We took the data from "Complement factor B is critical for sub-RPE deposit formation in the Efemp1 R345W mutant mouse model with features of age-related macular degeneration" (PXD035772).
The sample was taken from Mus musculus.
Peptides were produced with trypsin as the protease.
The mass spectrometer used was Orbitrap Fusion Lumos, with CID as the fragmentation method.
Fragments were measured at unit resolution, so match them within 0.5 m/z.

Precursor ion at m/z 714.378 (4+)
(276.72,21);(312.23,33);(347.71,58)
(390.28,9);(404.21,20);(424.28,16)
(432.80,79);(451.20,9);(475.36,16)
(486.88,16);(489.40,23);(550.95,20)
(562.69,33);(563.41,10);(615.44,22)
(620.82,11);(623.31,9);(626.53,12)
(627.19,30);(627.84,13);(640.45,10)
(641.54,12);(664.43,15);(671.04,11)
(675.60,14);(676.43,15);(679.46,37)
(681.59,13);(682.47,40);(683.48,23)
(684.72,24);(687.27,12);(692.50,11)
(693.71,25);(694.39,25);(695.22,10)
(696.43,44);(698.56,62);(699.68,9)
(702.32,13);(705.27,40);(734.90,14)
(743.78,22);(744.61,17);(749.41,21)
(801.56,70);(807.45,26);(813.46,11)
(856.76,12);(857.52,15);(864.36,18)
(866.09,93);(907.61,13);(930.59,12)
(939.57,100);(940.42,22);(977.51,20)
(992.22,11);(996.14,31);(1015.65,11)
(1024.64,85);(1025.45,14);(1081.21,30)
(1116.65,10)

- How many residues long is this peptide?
  Peptide length = 21 residues.

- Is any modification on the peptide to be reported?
  Yes. Reportable: a TMT 6/10/11-plex tag on the N-terminus, oxidation on M9 and a TMT 6/10/11-plex tag on K21.

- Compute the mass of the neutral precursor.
  It comes to 2853.483 Da, via (m/z − 1.00728) × 4.

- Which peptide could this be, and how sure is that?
  [+229.1629]-GHQAALGLM[+15.9949]EDEQEQAQQLRK[+229.1629]
Probability correct: 0.99

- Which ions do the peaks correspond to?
  276.72	b3++
312.23	b4++
347.71	b5++
404.21	b6++
424.28	b2
432.80	b7++
486.88	y6++
489.40	b8++
550.95	y7++
562.69	b9++
615.44	y8++
623.31	b4
627.19	b10++
679.46	y9++
684.72	b11++
694.39	b5
695.22	b5 isotope
743.78	y10++
749.41	b12++
801.56	y11++
807.45	b6
813.46	b13++
864.36	b7
866.09	y12++
939.57	y13++
977.51	b8 or b16++
996.14	y14++
1024.64	y15++
1081.21	y16++
1116.65	y17++

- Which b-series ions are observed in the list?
  b2, b3, b4, b5, b6, b7, b8, b9, b10, b11, b12 and b13.

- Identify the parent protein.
  Secernin-2 (Scrn2, Q8VCA8), residues 361 to 381.